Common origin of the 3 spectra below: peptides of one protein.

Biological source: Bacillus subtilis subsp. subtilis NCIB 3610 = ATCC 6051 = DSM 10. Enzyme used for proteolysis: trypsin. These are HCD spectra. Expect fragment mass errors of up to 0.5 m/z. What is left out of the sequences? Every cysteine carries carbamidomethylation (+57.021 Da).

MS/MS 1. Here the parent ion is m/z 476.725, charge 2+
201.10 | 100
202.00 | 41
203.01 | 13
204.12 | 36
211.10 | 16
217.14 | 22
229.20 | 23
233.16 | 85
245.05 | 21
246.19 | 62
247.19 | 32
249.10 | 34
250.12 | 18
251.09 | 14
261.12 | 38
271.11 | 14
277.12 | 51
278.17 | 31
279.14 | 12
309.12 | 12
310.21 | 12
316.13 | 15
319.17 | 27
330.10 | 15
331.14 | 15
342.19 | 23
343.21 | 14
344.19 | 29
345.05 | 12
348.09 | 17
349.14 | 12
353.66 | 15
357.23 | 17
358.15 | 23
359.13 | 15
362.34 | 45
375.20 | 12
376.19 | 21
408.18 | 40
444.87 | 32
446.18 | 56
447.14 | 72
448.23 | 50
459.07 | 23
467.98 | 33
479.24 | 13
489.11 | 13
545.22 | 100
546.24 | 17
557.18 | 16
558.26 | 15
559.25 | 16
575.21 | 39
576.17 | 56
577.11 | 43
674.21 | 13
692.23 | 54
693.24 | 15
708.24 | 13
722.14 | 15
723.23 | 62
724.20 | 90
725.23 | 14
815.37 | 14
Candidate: M(+15.99)LFPEDGK (high, 98%)
Peaks accounted for: 545.22 is y5 | 233.16 is a2 | 692.23 is y6 | 448.23 is y4 | 408.18 is b3 | 261.12 is b2 | 204.12 is y2 | 467.98 is precursor-H2O++ | 319.17 is y3 | 546.24 is y5 M+1 | 693.24 is y6 M+1

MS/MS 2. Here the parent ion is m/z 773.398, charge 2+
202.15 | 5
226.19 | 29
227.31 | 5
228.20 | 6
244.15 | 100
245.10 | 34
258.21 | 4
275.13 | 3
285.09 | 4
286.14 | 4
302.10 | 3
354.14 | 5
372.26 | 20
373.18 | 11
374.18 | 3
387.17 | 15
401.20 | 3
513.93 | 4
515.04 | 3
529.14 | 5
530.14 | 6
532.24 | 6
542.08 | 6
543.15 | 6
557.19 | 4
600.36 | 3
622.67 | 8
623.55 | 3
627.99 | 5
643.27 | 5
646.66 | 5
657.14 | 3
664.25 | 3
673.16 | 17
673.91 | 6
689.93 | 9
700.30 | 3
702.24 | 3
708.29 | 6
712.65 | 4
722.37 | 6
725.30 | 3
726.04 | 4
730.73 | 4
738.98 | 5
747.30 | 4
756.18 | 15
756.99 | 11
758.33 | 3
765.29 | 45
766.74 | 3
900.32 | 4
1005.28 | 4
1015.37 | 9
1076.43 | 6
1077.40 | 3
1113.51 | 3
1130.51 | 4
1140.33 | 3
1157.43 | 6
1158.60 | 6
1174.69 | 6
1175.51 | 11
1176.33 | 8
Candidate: NSTNDNKTEAVKPK (high, 99%)
Peaks accounted for: 244.15 is y2 | 765.29 is precursor-NH3++ | 226.19 is y2-H2O | 372.26 is y3 | 673.16 is y12++ | 756.18 is b7-H2O | 387.17 is y7++ | 532.24 is b5 | 1157.43 is b11-NH3 | 202.15 is b2 | 285.09 is b3-H2O | 275.13 is a3

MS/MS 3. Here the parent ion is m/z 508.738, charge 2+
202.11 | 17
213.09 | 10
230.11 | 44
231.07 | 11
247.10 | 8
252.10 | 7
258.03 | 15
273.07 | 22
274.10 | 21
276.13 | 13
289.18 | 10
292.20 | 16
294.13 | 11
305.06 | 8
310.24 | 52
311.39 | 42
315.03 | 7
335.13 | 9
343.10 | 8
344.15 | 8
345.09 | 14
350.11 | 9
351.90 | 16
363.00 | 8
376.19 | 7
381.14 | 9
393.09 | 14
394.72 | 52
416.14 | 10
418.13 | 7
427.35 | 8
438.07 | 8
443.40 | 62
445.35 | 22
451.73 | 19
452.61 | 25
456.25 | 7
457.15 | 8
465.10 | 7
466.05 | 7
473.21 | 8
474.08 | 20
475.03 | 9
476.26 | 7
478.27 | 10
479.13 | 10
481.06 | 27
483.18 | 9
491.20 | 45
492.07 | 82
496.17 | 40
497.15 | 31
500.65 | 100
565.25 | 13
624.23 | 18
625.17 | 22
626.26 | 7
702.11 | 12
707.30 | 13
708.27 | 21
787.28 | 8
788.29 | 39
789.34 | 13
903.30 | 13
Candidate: NDYKGEYK (high, 99%)
Peaks accounted for: 500.65 is precursor-NH3++ | 310.24 is y2 | 230.11 is b2 | 496.17 is y4 | 451.73 is y7++ | 624.23 is y5 | 202.11 is a2 | 292.20 is y2-H2O | 393.09 is b3 | 707.30 is b6 | 213.09 is b2-NH3 | 787.28 is y6 | 376.19 is b3-NH3

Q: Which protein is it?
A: Putative lipoprotein YvcA (yvcA, O06965).

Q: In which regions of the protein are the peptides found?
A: NSTNDNKTEAVKPK (27-40), MLFPEDGK (84-91), NDYKGEYK (147-154).

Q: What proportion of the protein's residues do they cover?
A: Sequence coverage: 30/241 residues, 12%.